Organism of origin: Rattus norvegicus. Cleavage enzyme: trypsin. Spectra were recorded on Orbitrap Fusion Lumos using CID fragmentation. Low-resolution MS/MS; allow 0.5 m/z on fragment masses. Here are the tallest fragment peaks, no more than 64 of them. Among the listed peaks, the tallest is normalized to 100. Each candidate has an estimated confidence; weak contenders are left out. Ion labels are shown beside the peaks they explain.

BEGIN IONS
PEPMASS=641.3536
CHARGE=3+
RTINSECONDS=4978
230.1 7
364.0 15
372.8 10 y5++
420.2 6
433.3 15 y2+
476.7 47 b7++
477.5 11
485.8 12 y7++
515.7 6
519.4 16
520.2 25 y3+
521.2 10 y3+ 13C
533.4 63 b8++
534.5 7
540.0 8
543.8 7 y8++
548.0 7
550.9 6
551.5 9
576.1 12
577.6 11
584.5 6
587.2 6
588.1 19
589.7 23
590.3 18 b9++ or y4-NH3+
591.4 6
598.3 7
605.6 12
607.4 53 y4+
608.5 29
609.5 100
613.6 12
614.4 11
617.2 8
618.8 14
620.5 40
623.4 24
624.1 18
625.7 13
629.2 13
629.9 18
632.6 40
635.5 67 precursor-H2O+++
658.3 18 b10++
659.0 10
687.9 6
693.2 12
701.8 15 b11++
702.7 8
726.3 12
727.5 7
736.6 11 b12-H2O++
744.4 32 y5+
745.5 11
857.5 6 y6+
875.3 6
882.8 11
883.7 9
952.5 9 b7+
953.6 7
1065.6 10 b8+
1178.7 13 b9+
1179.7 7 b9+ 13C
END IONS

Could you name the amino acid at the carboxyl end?
K (lysine).

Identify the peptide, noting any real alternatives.
(tmt)-AAQAHEDIIHSSGK(tmt)
Confidence in the match: 0.99